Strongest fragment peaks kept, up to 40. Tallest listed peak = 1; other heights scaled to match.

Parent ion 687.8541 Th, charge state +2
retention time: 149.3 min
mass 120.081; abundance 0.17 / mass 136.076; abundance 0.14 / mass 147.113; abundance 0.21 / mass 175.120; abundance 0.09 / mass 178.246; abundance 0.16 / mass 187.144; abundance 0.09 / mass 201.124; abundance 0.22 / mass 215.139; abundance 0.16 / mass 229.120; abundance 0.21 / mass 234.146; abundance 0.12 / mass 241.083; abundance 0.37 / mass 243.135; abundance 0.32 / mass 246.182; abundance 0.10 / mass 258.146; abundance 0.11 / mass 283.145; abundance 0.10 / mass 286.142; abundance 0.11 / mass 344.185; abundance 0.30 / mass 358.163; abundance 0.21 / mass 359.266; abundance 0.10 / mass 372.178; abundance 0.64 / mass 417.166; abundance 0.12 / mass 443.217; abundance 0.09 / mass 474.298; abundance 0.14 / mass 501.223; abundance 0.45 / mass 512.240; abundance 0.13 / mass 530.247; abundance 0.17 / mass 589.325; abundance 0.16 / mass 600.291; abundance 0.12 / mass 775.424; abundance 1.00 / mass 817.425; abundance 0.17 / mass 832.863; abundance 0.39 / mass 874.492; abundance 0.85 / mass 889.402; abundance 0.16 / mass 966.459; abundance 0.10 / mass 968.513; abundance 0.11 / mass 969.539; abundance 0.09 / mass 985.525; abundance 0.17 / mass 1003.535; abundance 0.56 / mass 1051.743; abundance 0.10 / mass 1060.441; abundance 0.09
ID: [Acetyl]-TDLEVSVDDLVK
Posterior probability: 99%
Close rivals: none in contention
Modified residues: acetylation on the N-terminus; Chemical formula: C59H99N13O24; Error: +0.8 ppm; Explained intensity: 72%; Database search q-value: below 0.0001; Measured neutral mass: 1373.694 Da; Order taken from the database: T1-L3, S6-V7
Annotation: 147.113 = y1 | 246.182 = y2 | 359.266 = y3 | 474.298 = y4 | 589.325 = y5 | 775.424 = y7 | 874.492 = y8 | 1003.535 = y9 | 372.178 = b3 | 501.223 = b4 | 600.291 = b5 | 985.525 = y9-H2O | 241.083 = b2-H2O | 344.185 = a3 | 201.124 = DL-CO internal | 215.139 = LE-CO internal | 229.120 = DL internal | 243.135 = LE internal | 358.163 = DLE internal | 417.166 = SVDD internal | 443.217 = VDDL internal

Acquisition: Origin (species): Caenorhabditis elegans. Sample conditions: material: whole body; genotype: wild type; treatment: Pseudomonas lurida MYb11; time: 12 h post L4 (young adult); medium: peptone-free medium plates. The protein sample was treated with trypsin for digestion. How were the spectra acquired? On Orbitrap Fusion Lumos, using HCD.